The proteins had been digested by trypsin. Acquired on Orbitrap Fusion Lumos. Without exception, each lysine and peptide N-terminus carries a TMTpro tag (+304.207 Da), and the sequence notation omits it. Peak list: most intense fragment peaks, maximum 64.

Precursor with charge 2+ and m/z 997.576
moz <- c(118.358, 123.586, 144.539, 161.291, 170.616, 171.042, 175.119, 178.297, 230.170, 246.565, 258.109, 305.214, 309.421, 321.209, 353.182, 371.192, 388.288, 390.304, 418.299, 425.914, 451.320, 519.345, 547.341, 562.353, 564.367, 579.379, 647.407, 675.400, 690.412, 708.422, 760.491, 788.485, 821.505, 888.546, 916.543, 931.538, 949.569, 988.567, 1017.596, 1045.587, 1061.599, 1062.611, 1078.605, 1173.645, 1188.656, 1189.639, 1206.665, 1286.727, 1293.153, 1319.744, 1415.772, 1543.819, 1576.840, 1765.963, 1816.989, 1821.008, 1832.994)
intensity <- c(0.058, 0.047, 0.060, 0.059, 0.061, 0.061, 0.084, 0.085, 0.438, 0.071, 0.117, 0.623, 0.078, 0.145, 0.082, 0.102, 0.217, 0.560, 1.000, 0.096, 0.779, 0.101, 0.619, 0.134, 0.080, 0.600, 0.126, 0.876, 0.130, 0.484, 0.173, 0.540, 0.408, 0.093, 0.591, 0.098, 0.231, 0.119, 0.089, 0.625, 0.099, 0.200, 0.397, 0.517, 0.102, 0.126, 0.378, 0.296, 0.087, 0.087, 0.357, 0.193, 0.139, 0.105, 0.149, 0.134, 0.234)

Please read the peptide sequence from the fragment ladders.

The neutral mass calculated from the precursor m/z 997.576 and charge 2+ is 1993.137 Da.

With water plus a proton (19.018) as the starting point, the y ladder from the C-terminus reads:
y1 451.320: +432.302 = K(+304.21)
y2 579.379: +128.059 = Q
y3 708.422: +129.043 = E
y4 821.505: +113.083 = L/I
y5 949.569: +128.064 = Q
y6 1078.605: +129.036 = E
y7 1206.665: +128.060 = Q
y8 1319.744: +113.079 = L/I
y10 1576.840: +257.096 = a gap that fits E + Q (order open)
MH+ exceeds the last y ion by 417.30, corresponding to L/I with the terminal +304.21

Reading from the N-terminal end, the b series starts at a proton (1.007):
b1 418.299: +417.292 = L/I with the terminal +304.21
b2 547.341: +129.042 = E
b3 675.400: +128.059 = Q
b4 788.485: +113.085 = L/I
b5 916.543: +128.058 = Q
b6 1045.587: +129.044 = E
b7 1173.645: +128.058 = Q
b8 1286.727: +113.082 = L/I
b9 1415.772: +129.045 = E
b10 1543.819: +128.047 = Q
Beyond the last b ion, up to the whole peptide (MH+, less water): 432.32 = K(+304.21)

Result: IEQLQEQLEQK, 1993.134 Da (calculated). The steps do not tell L from I, so the letters chosen there are not shown by the ladders.

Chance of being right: 99%
Matched peaks: 418.299: b1, 675.400: b3, 451.320: y1, 1045.587: b6, 305.214: tag ion, 547.341: b2, 579.379: y2, 916.543: b5, 390.304: a1, 788.485: b4, 1173.645: b7, 708.422: y3, 821.505: y4, 1078.605: y6, 1206.665: y7, 1415.772: b9, 1286.727: b8, 949.569: y5, 1543.819: b10, 760.491: a4, 1576.840: y10, 562.353: y2-NH3, 690.412: y3-H2O, 1189.639: y7-NH3, 647.407: a3, 988.567: precursor-H2O^2, 258.109: int EQ, 1188.656: y7-H2O, 371.192: int EQL, 519.345: a2, 888.546: a5, 1017.596: a6, 1319.744: y8, 353.182: int EQL-H2O